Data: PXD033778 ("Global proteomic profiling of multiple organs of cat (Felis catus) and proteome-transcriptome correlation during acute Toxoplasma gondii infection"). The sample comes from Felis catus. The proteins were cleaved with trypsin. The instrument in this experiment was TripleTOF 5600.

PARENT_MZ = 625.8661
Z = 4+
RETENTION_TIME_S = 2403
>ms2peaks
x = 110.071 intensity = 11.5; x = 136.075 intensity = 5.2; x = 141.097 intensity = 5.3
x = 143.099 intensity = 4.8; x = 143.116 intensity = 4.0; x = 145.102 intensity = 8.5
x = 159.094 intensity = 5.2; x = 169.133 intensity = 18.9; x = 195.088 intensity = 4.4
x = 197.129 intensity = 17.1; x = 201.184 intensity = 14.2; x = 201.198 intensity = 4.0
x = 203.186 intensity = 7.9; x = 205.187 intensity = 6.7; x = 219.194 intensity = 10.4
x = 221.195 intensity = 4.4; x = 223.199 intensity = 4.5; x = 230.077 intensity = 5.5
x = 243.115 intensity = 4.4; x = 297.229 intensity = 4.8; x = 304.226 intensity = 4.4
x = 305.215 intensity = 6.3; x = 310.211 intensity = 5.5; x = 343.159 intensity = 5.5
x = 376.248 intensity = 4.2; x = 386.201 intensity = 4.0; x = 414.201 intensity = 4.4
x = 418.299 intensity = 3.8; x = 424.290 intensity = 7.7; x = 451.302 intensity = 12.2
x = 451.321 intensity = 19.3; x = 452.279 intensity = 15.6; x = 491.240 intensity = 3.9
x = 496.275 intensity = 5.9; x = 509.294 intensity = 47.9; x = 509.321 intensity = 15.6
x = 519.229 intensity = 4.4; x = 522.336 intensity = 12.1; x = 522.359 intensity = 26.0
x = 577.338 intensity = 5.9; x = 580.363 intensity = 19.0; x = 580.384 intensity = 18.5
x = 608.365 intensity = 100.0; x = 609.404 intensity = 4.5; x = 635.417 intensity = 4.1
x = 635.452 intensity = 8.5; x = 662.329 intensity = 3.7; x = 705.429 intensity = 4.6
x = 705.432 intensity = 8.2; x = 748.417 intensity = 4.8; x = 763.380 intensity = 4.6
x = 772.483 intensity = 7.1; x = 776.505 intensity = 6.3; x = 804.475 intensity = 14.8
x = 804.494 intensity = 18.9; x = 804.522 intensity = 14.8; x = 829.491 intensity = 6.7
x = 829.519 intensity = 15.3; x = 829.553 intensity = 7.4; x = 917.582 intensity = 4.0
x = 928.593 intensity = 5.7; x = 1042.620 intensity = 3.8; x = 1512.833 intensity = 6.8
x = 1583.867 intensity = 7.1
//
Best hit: [iTRAQ8plex]-FGVPVIADGGIQNVGHIAK[iTRAQ8plex] (confidence 0.99)
Molecular formula: C100[13C]14H186N30[15N]2O30
Explained intensity: 59%
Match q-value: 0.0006
Source protein: Inosine-5'-monophosphate dehydrogenase (IMPDH2, A0ABI8ASS7)
Explained peaks:
110.071,Imm-H
169.133,internal VP-CO
195.088,internal GH
197.129,internal VP
230.077,internal DGG
310.211,internal PVI
343.159,internal DGGI
424.290,a1
451.321,y1
452.279,b1
496.275,internal PVIAD
509.294,b2
522.359,y2
577.338,y8-NH3++
580.384,a3
608.365,b3
705.429,b4
748.417,y12-NH3++
772.483,y4
804.494,b5
829.519,y5
917.582,b6
928.593,y6
1042.620,y7
1512.833,y12
1583.867,y13